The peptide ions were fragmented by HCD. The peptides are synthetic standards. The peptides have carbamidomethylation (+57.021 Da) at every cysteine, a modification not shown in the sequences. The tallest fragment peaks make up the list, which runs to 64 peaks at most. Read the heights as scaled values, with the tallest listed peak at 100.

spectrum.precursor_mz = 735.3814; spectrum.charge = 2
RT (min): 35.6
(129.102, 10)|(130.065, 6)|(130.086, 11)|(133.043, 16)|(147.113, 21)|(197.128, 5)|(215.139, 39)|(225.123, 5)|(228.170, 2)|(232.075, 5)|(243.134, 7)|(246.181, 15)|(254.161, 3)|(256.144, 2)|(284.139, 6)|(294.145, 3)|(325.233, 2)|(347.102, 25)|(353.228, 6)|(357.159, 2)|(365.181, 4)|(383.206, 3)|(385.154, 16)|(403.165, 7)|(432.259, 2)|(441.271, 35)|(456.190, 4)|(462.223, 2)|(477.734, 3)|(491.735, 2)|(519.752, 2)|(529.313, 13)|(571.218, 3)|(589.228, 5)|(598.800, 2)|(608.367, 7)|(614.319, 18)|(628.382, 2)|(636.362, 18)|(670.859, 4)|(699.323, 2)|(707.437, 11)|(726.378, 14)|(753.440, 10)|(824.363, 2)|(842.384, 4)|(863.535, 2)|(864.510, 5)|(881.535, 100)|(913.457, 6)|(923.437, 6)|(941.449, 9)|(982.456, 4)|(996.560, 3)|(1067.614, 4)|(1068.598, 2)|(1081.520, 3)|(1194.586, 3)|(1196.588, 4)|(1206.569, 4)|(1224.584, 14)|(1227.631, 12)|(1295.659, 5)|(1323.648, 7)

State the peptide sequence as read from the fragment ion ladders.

The precursor at m/z 735.3814, charge 2+, has a neutral mass of 1468.748 Da.

y series, C-terminal end first, starting from the mass of water plus a proton (19.018):
y1 147.113: +128.095 = K
y2 246.181: +99.068 = V
y3 432.259: +186.078 = W
y4 529.313: +97.054 = P
y5 628.382: +99.069 = V
y7 881.535: +253.153 = a gap that may be P + R (this step gives no order)
y8 996.560: +115.025 = D
y10 1227.631: +231.071 = a gap that may be A + C(+57.02) (this step gives no order)
Step from the final y ion to the whole peptide (MH+): 242.12 = a gap that may be E + L/I, or K + N (this step gives no order)

b fragments, read from the N-terminus, starting with one proton (1.007):
b2 243.134: +242.127 = a gap that may be E + L/I, or K + N (this step gives no order)
b3 403.165: +160.031 = C(+57.02)
b 589.228: +186.063 = a gap that may be W, or A + D, or E + G (this step gives no order)
b 842.384: +253.156 = a gap that may be P + R (this step gives no order)
b 941.449: +99.065 = V
b 1224.584: +283.135 = a gap that may be P + W (this step gives no order)
b 1323.648: +99.064 = V
Remaining mass between the last b ion and MH+ - H2O: 128.10 = K

Between the cleavages of b 403.165 and y 996.560, by the precursor mass: 71.04 = A

Reading, N- to C-terminus: <242.127>CAD<253.156>VPWVK (unresolved stretches are given as masses).

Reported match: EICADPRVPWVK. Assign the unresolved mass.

242.127 = EI (calculated 242.127)
253.156 = PR (calculated 253.154)
The peptide's calculated mass is 1468.750 Da.

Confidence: 99%
Fragment ions:
y7 881.54
a2 215.14
y7^2+ 441.27
internal-CAD 347.10
y1 147.11
internal-PRVPW 636.36
y10^2+ 614.32
Imm-C(cam) 133.04
b3-18 385.15
y2 246.18
prec-18^2+ 726.38
b10 1224.58
y4 529.31
y10 1227.63
y1-17 130.09
y1-18 129.10
b8 941.45
b3 403.17
b11 1323.65
b2 243.13
internal-PRV 353.23
a8 913.46
b8-18 923.44
internal-PW 284.14
y7-17 864.51
internal-VP 197.13
a11 1295.66
b5 589.23
b2-18 225.12
internal-CA 232.08
b10-18 1206.57
a10 1196.59
y11^2+ 670.86
b7 842.38
b4-18 456.19
b5-18 571.22
internal-VPW 383.21
internal-PR 254.16
y8 996.56
internal-PW-28 256.14
y2-18 228.17
y3 432.26
y5 628.38
b9^2+ 519.75
b8-18^2+ 462.22